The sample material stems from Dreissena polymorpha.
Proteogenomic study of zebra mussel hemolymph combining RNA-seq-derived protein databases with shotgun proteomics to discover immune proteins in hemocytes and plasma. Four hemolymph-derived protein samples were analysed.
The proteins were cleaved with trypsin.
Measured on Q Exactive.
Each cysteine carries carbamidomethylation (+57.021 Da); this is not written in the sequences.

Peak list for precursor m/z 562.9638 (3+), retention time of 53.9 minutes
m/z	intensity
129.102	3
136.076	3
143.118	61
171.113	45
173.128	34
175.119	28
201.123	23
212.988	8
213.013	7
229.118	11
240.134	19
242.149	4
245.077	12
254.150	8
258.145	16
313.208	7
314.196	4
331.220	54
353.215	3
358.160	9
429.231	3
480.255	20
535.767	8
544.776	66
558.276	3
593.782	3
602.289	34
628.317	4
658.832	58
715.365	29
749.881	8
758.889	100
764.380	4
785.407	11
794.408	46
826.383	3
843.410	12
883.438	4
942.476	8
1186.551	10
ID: VASLLDEVQSAQDRR
Estimated confidence: 99%
Formula: C69H119N23O26
Theoretical neutral mass: 1685.8697 Da
Error: -0.1 ppm
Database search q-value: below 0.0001
From protein: Dolichyl-diphosphooligosaccharide--protein glycosyltransferase subunit 1 (DPMN_005286, A0A9D4MRV9)
Location: 473-487
Order taken from the database: V8-D13
Ions assigned:
143.118: a2
171.113: b2
173.128: internal SL-CO
175.119: y1
201.123: internal SL
229.118: internal LD
240.134: b3-H2O
245.077: internal DE
258.145: b3
313.208: y2-H2O
314.196: y2-NH3
331.220: y2
353.215: b4-H2O
358.160: internal LDE
480.255: y8^2
535.767: y9-H2O^2
544.776: y9^2
593.782: y10-NH3^2
602.289: y10^2
628.317: y5-NH3
658.832: y11^2
749.881: y13-H2O^2
758.889: y13^2
785.407: y14-H2O^2
794.408: y14^2
843.410: y7-NH3
942.476: y8-NH3
1186.551: y10-NH3